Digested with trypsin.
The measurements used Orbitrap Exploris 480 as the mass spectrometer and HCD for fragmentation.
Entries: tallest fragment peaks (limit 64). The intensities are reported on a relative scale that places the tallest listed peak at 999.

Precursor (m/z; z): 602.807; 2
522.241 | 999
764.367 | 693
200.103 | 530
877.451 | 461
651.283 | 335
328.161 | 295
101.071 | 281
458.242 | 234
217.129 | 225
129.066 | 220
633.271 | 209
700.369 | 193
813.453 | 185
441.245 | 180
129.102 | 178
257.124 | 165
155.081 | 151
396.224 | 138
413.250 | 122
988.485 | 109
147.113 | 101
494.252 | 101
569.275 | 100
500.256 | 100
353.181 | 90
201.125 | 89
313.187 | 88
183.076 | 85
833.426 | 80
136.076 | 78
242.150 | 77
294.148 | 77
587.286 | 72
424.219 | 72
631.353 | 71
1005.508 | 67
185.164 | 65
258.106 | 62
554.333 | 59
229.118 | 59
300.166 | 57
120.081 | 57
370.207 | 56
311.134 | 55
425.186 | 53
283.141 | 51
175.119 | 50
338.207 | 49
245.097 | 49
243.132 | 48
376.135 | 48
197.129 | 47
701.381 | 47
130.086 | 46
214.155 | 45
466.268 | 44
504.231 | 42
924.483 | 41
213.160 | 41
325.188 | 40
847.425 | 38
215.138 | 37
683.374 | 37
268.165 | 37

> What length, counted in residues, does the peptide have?
11 amino acid residues.

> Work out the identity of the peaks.
101.071 is a2, 129.066 is b2, 129.102 is y1-18, 130.086 is y1-17, 147.113 is y1, 200.103 is b3, 214.155 is int QL-28, 215.138 is int LE-28, 242.150 is int QL, 243.132 is int LE, 257.124 is int GAQ, 294.148 is y2, 300.166 is a4, 311.134 is b4-17, 313.187 is int AQL, 328.161 is b4, 370.207 is int GAQL, 376.135 is int PMM(ox), 413.250 is a5, 424.219 is b5-17, 425.186 is y3, 441.245 is b5, 458.242 is y4-64, 494.252 is y8-18^2, 504.231 is y4-18, 522.241 is y4, 554.333 is b6, 587.286 is y5-64, 633.271 is y5-18, 651.283 is y5, 683.374 is b7, 700.369 is y6-64, 764.367 is y6, 813.453 is y7-64, 877.451 is y7, 988.485 is y8-17, 1005.508 is y8

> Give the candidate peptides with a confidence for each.
AGAQLLEPMM(ox)K
Chance of being right: 0.90
Close rivals: AGAQLLEPM(ox)MK (prob. 0.05)
Localization is not certain.

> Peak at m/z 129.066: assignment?
The m/z 129.066 peak is b2, meaning the first 2 residues (AG), charge 1+.